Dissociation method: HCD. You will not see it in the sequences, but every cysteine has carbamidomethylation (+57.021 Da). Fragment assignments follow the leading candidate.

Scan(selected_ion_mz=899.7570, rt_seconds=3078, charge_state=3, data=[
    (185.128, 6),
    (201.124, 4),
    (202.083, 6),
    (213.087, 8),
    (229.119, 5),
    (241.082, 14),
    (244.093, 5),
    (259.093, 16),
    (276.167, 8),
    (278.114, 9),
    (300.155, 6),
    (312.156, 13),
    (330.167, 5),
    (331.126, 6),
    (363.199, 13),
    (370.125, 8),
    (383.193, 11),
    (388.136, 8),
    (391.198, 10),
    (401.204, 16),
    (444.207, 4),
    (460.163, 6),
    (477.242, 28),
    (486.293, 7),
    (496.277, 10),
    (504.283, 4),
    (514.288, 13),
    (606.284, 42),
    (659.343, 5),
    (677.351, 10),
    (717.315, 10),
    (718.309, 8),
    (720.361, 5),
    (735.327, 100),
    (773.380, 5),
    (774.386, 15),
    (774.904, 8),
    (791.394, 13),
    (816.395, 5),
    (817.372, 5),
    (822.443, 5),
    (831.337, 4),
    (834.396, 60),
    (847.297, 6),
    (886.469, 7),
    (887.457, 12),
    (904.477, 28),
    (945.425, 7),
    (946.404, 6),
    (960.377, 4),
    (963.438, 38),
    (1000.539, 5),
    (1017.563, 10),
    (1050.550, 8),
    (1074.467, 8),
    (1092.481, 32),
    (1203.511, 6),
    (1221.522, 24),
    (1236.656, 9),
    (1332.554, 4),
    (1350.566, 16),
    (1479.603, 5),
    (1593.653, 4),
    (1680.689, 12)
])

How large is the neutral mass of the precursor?
2696.249 Da. Working: subtract the proton mass 1.00728 from the m/z, then multiply by 3.

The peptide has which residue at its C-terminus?
R, arginine.

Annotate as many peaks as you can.
- b(2), 185.128
- IS internal, 201.124
- SN internal, 202.083
- LD internal, 229.119
- EE-H2O internal, 241.082
- NE internal, 244.093
- EE internal, 259.093
- y(2), 276.167
- YN internal, 278.114
- b(3), 300.155
- LDT-H2O internal, 312.156
- LDT internal, 330.167
- SNE internal, 331.126
- y(3), 363.199
- EEE-H2O internal, 370.125
- b(4)-H2O, 383.193
- EEE internal, 388.136
- LYN internal, 391.198
- b(4), 401.204
- ISNE internal, 444.207
- y(4), 477.242
- a(5), 486.293
- b(5)-H2O, 496.277
- LYNI internal, 504.283
- b(5), 514.288
- y(5), 606.284
- b(6)-H2O, 659.343
- b(6), 677.351
- y(6)-H2O, 717.315
- y(6), 735.327
- b(7)-H2O, 773.380
- b(7), 791.394
- y(7)-NH3, 817.372
- y(7), 834.396
- b(8)-H2O, 886.469
- b(8)-NH3, 887.457
- b(8), 904.477
- y(8)-H2O, 945.425
- y(8)-NH3, 946.404
- y(8), 963.438
- b(9)-NH3, 1000.539
- b(9), 1017.563
- y(9)-H2O, 1074.467
- y(9), 1092.481
- y(10)-H2O, 1203.511
- y(10), 1221.522
- y(11)-H2O, 1332.554
- y(11), 1350.566
- y(12), 1479.603
- y(13), 1593.653
- y(14), 1680.689

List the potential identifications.
ALDTLYNIISNEEEEEVEENSTR
Probability: 0.99

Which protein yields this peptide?
General vesicular transport factor p115 (USO1, O60763), residues 82 to 104.

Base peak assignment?
The peak at m/z 735.327 is y(6): the last 6 residues (EENSTR), charge 1+.